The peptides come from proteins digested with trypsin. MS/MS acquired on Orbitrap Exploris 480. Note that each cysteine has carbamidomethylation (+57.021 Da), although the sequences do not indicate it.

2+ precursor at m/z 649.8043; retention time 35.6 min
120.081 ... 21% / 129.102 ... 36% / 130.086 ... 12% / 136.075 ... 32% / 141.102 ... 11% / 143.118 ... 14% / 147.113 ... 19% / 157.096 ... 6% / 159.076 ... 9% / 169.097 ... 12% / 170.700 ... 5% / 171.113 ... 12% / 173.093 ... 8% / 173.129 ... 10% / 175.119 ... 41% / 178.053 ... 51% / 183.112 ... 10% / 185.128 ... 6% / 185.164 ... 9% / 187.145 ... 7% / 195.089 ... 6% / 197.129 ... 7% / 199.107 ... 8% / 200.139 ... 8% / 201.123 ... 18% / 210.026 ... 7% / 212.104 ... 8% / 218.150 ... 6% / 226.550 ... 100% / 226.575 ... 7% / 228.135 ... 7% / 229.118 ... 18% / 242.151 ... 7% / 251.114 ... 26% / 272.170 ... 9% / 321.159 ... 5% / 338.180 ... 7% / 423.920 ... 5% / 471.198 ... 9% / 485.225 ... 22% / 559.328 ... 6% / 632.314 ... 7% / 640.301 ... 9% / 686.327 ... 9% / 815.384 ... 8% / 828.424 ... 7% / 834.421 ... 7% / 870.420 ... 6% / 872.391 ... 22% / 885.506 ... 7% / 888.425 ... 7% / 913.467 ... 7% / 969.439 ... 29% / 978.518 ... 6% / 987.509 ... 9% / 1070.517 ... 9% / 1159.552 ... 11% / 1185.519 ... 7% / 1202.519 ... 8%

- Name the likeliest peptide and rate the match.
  {"IDTPGEANYYR": "99%"}

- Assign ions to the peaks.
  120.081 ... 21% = unassigned / 129.102 ... 36% = unassigned / 130.086 ... 12% = unassigned / 136.075 ... 32% = Y immonium / 141.102 ... 11% = unassigned / 143.118 ... 14% = unassigned / 147.113 ... 19% = unassigned / 157.096 ... 6% = unassigned / 159.076 ... 9% = unassigned / 169.097 ... 12% = unassigned / 170.700 ... 5% = unassigned / 171.113 ... 12% = unassigned / 173.093 ... 8% = unassigned / 173.129 ... 10% = unassigned / 175.119 ... 41% = y1 / 178.053 ... 51% = unassigned / 183.112 ... 10% = unassigned / 185.128 ... 6% = unassigned / 185.164 ... 9% = unassigned / 187.145 ... 7% = unassigned / 195.089 ... 6% = unassigned / 197.129 ... 7% = unassigned / 199.107 ... 8% = unassigned / 200.139 ... 8% = unassigned / 201.123 ... 18% = a2 / 210.026 ... 7% = unassigned / 212.104 ... 8% = unassigned / 218.150 ... 6% = unassigned / 226.550 ... 100% = unassigned / 226.575 ... 7% = unassigned / 228.135 ... 7% = unassigned / 229.118 ... 18% = b2 / 242.151 ... 7% = unassigned / 251.114 ... 26% = unassigned / 272.170 ... 9% = unassigned / 321.159 ... 5% = y2-NH3 / 338.180 ... 7% = y2 / 423.920 ... 5% = unassigned / 471.198 ... 9% = unassigned / 485.225 ... 22% = y8++ / 559.328 ... 6% = unassigned / 632.314 ... 7% = unassigned / 640.301 ... 9% = unassigned / 686.327 ... 9% = y5 / 815.384 ... 8% = unassigned / 828.424 ... 7% = unassigned / 834.421 ... 7% = unassigned / 870.420 ... 6% = unassigned / 872.391 ... 22% = y7 / 885.506 ... 7% = unassigned / 888.425 ... 7% = unassigned / 913.467 ... 7% = unassigned / 969.439 ... 29% = y8 / 978.518 ... 6% = unassigned / 987.509 ... 9% = unassigned / 1070.517 ... 9% = unassigned / 1159.552 ... 11% = unassigned / 1185.519 ... 7% = y10 / 1202.519 ... 8% = unassigned